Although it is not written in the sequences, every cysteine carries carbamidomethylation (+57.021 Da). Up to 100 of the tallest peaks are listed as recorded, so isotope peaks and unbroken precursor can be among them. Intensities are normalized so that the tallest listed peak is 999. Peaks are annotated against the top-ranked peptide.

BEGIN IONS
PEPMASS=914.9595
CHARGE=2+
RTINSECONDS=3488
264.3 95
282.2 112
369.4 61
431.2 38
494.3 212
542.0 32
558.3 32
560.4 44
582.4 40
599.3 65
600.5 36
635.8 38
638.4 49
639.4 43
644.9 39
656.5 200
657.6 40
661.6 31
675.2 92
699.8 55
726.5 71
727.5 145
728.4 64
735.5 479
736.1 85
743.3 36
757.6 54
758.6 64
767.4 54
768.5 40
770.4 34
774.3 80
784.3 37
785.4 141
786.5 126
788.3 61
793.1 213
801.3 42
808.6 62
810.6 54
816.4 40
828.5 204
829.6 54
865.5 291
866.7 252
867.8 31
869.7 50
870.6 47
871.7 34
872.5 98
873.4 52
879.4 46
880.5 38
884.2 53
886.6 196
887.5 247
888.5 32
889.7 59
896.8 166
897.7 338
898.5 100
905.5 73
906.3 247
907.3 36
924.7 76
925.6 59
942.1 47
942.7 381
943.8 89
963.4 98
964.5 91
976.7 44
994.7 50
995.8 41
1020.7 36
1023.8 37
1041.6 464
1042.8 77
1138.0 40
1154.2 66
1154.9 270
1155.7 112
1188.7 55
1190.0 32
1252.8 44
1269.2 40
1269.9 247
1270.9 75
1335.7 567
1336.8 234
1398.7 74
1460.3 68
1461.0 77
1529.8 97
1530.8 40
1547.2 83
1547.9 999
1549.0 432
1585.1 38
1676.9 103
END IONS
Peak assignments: [(264.3, "y2-H2O"), (282.2, "y2"), (431.2, "b4"), (494.3, "y4"), (560.4, "b5"), (638.4, "y5-H2O"), (656.5, "y5"), (657.6, "y5 isotope"), (727.5, "y6"), (728.4, "y6 isotope"), (735.5, "y13++"), (770.4, "b7-H2O"), (788.3, "b7"), (793.1, "y14++"), (810.6, "y7-H2O"), (828.5, "y7"), (829.6, "y7 isotope"), (887.5, "b8"), (888.5, "b8 isotope"), (906.3, "parent-H2O++"), (942.7, "y8"), (943.8, "y8 isotope"), (1041.6, "y9"), (1154.9, "y10"), (1155.7, "y10 isotope"), (1252.8, "y11-NH3"), (1269.9, "y11"), (1270.9, "y11 isotope"), (1335.7, "b12"), (1336.8, "b12 isotope"), (1398.7, "y12"), (1529.8, "b14-H2O"), (1547.9, "b14"), (1549.0, "b14 isotope"), (1676.9, "b15")]
Rank 1: MLDAEDIVNTAR[Label:13C(6)]PDEK[Label:13C(6)] 0.99
PTMs: a heavy SILAC label on R12 and a heavy SILAC label on K16; Elemental formula: C63[13C]12H125N21O29S; Theoretical neutral mass: 1827.9075 Da; Precursor neutral mass: 1827.904 Da; Order taken from the database: M1-L2, P13-D14

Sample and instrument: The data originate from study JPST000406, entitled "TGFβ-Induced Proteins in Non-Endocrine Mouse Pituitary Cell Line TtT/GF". The sample was prepared from Mus musculus. Conditions of this sample: strain: TtT/GF; material: cultured cells; silac mix: vehicle (light) and SB431542 TGFβ receptor I inhibitor (heavy); fraction: fraction 3. Proteins were digested with trypsin. Data were collected on LTQ Orbitrap. Low-resolution MS/MS; allow 0.5 m/z on fragment masses.